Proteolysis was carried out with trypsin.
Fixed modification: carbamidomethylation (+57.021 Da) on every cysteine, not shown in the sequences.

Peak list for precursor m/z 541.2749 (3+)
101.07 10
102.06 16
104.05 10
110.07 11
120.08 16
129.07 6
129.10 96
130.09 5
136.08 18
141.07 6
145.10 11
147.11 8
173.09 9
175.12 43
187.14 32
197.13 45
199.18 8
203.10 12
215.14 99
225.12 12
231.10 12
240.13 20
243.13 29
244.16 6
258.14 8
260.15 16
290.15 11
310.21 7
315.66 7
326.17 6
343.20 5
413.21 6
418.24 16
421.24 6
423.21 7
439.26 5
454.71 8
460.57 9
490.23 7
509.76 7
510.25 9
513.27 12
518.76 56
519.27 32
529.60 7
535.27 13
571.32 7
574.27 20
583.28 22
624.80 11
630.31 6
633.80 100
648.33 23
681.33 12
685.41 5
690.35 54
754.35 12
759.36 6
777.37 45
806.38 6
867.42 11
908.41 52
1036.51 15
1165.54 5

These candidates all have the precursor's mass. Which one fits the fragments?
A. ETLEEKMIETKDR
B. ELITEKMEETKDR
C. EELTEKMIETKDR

Option B, ELITEKMEETKDR. Matched b and y fragment ions: 6 for A, 15 for B and 5 for C.

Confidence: 99%
Annotation: y10 2+ (633.80), a2 (215.14), y8 2+ (518.76), y11 2+ (690.35), y7 (908.41), y6 (777.37), y1 (175.12), b2 (243.13), y5 (648.33), y9 2+ (583.28), internal-EK-H2O (240.13), y9-H2O 2+ (574.27), y4 2+ (260.15), y3 (418.24), a1 (102.06), y8 (1036.51), p-H2O 3+ (535.27), internal-TE (231.10), internal-TE-CO (203.10), y11-H2O 2+ (681.33), b2-H2O (225.12), y2 (290.15), y10-H2O 2+ (624.80), immonium M (104.05), y11 3+ (460.57), internal-EK (258.14), y7 2+ (454.71), y8-H2O 2+ (509.76), internal-TEKM (490.23), y5-H2O 2+ (315.66), y6-H2O (759.36), y5-H2O (630.31), y9 (1165.54), b4-H2O (439.26)